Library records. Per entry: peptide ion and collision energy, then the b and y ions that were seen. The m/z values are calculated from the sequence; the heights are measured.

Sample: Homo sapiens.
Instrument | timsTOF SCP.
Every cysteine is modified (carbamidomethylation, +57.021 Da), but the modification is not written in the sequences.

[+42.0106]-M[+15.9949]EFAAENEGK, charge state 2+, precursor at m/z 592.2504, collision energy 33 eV
319.096 <567> <b2>,
333.177 <999> <y3>,
447.220 <879> <y4>,
466.164 <328> <b3>,
537.201 <567> <b4>,
576.262 <559> <y5>,
647.299 <623> <y6>,
718.337 <304> <y7>,
865.405 <408> <y8>,
980.367 <288> <b8>,
994.448 <919> <y9>

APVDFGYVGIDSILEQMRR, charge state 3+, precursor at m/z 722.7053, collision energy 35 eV
268.166 <635> <b3>,
383.193 <511> <b4>,
530.261 <635> <b5>,
574.298 <736> <y9++>,
708.885 <635> <y12++>,
818.927 <999> <y14++>,
949.975 <271> <y16++>

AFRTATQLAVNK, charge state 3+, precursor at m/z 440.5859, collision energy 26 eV
261.156 <714> <y2>,
360.224 <442> <y3>,
375.214 <625> <b3>,
431.261 <999> <y4>,
445.248 <571> <b8++>,
476.262 <320> <b4>,
530.301 <571> <b10++>,
544.345 <958> <y5>,
547.299 <652> <b5>,
648.346 <197> <b6>,
672.404 <612> <y6>,
776.405 <945> <b7>,
1059.595 <489> <b10>

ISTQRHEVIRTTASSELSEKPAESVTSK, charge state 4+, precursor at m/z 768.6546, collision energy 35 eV
335.193 <530> <y3>,
581.801 <439> <y11++>,
638.343 <605> <y12++>,
650.336 <870> <y6>,
818.425 <318> <y8>,
898.966 <999> <b16++>,
1063.545 <620> <b19++>,
1162.595 <363> <y11>

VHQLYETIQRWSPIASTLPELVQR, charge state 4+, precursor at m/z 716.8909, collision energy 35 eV
237.135 <258> <b2>,
365.193 <289> <b3>,
371.216 <559> <y6++>,
402.246 <608> <y3>,
478.277 <195> <b4>,
478.282 <235> <y8++>,
515.330 <497> <y4>,
641.341 <324> <b5>,
644.373 <320> <y5>,
741.425 <999> <y6>,
770.383 <258> <b6>,
771.397 <275> <b12++>,
871.431 <320> <b7>,
876.465 <364> <b14++>,
911.984 <555> <b15++>,
984.515 <289> <b8>,
1042.589 <382> <y9>,
1454.754 <89> <b11>

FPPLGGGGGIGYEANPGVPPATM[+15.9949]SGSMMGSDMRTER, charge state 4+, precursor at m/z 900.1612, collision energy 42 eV
455.265 <999> <b4>,
512.287 <464> <b5>,
692.351 <191> <y5>,
853.457 <55> <b10>,
910.478 <459> <b11>,
979.415 <693> <y18++>,
1057.460 <426> <y20++>,
1105.987 <513> <y21++>,
1198.527 <442> <y23++>,
1202.584 <393> <b13>,
1273.621 <213> <b14>

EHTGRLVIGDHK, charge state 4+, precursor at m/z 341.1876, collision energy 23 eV
284.172 <836> <y2>,
347.685 <694> <b6++>,
368.156 <482> <b3>,
456.220 <723> <y4>,
548.317 <999> <y10++>,
569.304 <800> <y5>,
581.279 <545> <b5>,
694.363 <439> <b6>,
781.457 <397> <y7>

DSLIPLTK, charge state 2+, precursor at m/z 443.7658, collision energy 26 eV
248.160 <763> <y2>,
316.150 <881> <b3>,
361.245 <645> <y3>,
429.234 <999> <b4>,
526.287 <653> <b5>,
571.381 <858> <y5>,
740.419 <858> <b7>

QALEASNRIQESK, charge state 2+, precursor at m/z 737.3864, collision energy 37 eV
313.187 <999> <b3>,
363.187 <868> <y3>,
442.230 <924> <b4>,
491.246 <476> <y4>,
961.506 <84> <y8>,
983.527 <560> <b9>,
1032.543 <598> <y9>,
1161.586 <821> <y10>